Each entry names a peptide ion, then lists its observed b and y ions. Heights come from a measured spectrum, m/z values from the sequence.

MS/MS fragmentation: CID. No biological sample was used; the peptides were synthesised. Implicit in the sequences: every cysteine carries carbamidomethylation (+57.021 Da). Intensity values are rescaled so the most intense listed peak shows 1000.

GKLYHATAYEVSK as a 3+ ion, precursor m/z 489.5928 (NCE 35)
147.113|15 = y1
150.108|1 = b3^2+
167.110|1 = y3^2+
186.124|78 = b2
231.632|1 = y4^2+
231.639|1 = b4^2+
234.145|21 = y2
299.208|25 = b3
300.169|112 = b5^2+
313.163|15 = y5^2+
333.213|45 = y3
335.687|103 = b6^2+
348.682|5 = y6^2+
386.211|63 = b7^2+
399.206|24 = y7^2+
421.730|66 = b8^2+
434.724|20 = y8^2+
462.256|44 = y4
462.271|44 = b4
503.254|90 = y9^2+
503.261|90 = b9^2+
567.783|72 = b10^2+
584.785|70 = y10^2+
599.330|94 = b5
617.317|45 = b11^2+
625.319|92 = y5
641.327|579 = y11^2+
660.833|210 = b12^2+
670.367|1000 = b6
696.356|121 = y6
705.375|5 = y12^2+
771.415|7 = b7
797.404|146 = y7
842.452|7 = b8
868.441|65 = y8
1005.500|8 = y9
1005.515|8 = b9
1134.558|5 = b10
1168.563|1 = y10

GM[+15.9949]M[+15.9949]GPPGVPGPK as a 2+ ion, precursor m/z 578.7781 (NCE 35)
205.064|74 = b2
244.166|34 = y2
301.187|52 = y3
326.195|7 = y7^2+
352.100|92 = b3
374.721|67 = y8^2+
398.240|1000 = y4
403.232|15 = y9^2+
409.121|178 = b4
476.750|400 = y10^2+
497.308|61 = y5
506.174|149 = b5
550.267|116 = y11^2+
554.330|97 = y6
603.227|43 = b6
651.382|92 = y7
660.248|56 = b7
748.435|487 = y8
759.316|788 = b8
805.457|479 = y9
856.369|31 = b9
913.391|69 = b10
952.492|207 = y10
1010.443|141 = b11

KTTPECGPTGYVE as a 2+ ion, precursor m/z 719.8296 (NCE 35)
230.150|15 = b2
247.129|160 = y2
331.198|146 = b3
359.165|10 = b6^2+
410.192|23 = y3
428.250|7 = b4
436.203|1 = b8^2+
467.214|25 = y4
515.237|16 = b10^2+
557.293|102 = b5
568.261|13 = y5
596.769|309 = b11^2+
646.303|1000 = b12^2+
665.314|67 = y6
774.345|56 = b7
871.398|14 = b8
882.366|117 = y8
972.445|150 = b9
1011.409|17 = y9
1029.467|94 = b10
1108.462|398 = y10
1192.530|511 = b11
1209.509|46 = y11
1291.599|92 = b12
1310.557|23 = y12

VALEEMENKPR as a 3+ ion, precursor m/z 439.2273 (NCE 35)
171.113|374 = b2
175.119|3 = y1
257.658|44 = y4^2+
272.172|30 = y2
284.197|51 = b3
322.180|8 = y5^2+
387.700|71 = y6^2+
400.267|8 = y3
413.239|23 = b4
452.221|107 = y7^2+
514.310|21 = y4
516.743|395 = y8^2+
522.755|2 = b9^2+
542.282|15 = b5
571.282|1 = b10^2+
608.803|1000 = y10^2+
643.352|7 = y5
673.323|6 = b6
774.393|9 = y6
802.365|9 = b7
903.435|6 = y7
916.408|1 = b8
1044.503|1 = b9